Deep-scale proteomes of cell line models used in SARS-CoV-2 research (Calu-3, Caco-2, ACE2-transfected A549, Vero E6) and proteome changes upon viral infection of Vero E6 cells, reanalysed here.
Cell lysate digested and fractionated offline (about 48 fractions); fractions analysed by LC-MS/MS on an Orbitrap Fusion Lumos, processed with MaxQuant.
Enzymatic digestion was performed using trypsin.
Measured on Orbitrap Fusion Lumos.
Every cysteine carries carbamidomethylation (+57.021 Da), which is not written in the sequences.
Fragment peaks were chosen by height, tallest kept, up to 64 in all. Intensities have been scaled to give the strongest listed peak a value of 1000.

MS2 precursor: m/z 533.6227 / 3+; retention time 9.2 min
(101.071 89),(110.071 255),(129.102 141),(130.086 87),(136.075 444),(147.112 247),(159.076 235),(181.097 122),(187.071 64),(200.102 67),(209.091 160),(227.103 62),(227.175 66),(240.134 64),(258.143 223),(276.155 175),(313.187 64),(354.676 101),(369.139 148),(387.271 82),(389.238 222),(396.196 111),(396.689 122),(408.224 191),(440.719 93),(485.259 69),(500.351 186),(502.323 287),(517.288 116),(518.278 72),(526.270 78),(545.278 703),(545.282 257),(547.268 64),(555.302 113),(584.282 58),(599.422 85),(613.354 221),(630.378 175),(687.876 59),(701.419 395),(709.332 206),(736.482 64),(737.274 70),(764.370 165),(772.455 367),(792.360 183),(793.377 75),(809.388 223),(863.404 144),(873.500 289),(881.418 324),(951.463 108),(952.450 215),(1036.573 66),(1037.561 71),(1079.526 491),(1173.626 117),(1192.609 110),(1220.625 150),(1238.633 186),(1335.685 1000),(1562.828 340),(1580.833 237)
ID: QPSLHYTAAQLLEK (confidence 0.99)
Formula: C72H115N19O22
Precursor neutral mass: 1597.846 Da
Assigned peaks:
ion	m/z
a1	101.071
immonium H	110.071
y1-18	129.102
y1-17	130.086
immonium Y	136.075
y1	147.112
int AQ	200.102
b2-17	209.091
int LL	227.175
y2-18	258.143
y2	276.155
int AQL	313.187
b6-18^2	354.676
y3	389.238
b4-18	408.224
b8-18^2	440.719
y4	502.323
b5-18	545.282
y5-17	613.354
y5	630.378
y6	701.419
b6-17	709.332
y7	772.455
b7-18	809.388
y8	873.500
b8-17	881.418
b9-18	951.463
b9-17	952.450
y9	1036.573
b10-18	1079.526
y10	1173.626
b11-18	1192.609